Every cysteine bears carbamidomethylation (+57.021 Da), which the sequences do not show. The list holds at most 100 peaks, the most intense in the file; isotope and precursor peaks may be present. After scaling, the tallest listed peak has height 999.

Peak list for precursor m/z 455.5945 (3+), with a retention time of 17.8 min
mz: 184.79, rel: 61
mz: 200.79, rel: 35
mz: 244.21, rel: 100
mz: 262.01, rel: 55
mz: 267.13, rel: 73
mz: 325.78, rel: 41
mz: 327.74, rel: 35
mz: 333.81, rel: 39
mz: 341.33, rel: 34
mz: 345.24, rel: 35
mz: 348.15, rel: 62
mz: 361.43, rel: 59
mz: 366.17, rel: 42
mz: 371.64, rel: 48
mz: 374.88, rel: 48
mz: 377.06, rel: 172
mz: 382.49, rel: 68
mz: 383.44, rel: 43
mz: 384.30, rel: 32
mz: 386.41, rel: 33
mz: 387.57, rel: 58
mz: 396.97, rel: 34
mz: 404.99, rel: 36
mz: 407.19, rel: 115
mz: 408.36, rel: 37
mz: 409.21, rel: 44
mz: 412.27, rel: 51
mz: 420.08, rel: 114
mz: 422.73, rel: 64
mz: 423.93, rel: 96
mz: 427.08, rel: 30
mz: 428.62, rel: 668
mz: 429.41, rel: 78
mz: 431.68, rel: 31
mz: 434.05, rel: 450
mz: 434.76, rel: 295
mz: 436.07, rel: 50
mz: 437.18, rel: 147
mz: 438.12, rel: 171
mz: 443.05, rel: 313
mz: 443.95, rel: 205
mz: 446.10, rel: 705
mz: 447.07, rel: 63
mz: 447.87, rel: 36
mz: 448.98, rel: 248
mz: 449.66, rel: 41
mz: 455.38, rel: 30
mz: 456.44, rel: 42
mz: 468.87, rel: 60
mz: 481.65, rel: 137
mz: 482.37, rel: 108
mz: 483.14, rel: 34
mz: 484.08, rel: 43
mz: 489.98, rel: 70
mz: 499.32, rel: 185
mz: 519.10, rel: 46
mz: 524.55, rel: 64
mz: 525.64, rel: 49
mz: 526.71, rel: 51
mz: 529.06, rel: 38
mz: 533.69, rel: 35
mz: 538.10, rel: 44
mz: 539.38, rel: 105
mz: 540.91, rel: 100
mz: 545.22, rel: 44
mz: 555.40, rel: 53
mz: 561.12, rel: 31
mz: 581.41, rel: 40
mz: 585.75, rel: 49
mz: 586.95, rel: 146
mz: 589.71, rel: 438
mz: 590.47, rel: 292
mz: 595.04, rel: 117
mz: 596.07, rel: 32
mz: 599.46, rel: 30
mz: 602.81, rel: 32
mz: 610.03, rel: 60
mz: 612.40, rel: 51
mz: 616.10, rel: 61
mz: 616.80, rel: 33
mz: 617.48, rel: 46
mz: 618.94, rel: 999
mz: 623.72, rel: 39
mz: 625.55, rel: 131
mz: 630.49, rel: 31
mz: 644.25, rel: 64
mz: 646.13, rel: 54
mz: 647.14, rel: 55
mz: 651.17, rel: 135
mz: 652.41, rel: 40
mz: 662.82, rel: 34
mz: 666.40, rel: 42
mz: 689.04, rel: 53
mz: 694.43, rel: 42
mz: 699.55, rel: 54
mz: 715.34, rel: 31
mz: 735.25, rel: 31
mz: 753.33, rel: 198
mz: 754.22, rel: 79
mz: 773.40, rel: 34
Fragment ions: 244.21 [y2] | 666.40 [y5] | 753.33 [y6] | 377.06 [y6++] | 434.05 [y7++] | 618.94 [y11++] | 499.32 [b5] | 612.40 [b6] | 423.93 [b8++] | 482.37 [b5-NH3] | 407.19 [b11+++ or y11-H2O+++] | 754.22 [y6 iso1]
ID: KGLSLISM[Oxidation]M[Oxidation]KPK
Estimated confidence: firm
Competing matches: none found
Mods: oxidation on M8 and oxidation on M9; Elemental formula: C59H109N15O17S2; Error: +3.6 ppm; Bond coverage: 6 of 11; Species: Trichococcus patagoniensis; Residues the ladder does not order: G2-L5, M9-K10, P11-K12

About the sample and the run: The sample originates from Trichococcus patagoniensis. Sample details: strain: DSM 18806T; material: cells; treatment: growth at 0 °C; extract: French press lysate, in-gel tryptic digest; fraction: gel slice c. Protease for the digest: trypsin. These are CID spectra acquired on LTQ Orbitrap. The fragment scans are low resolution (about ±0.5 m/z).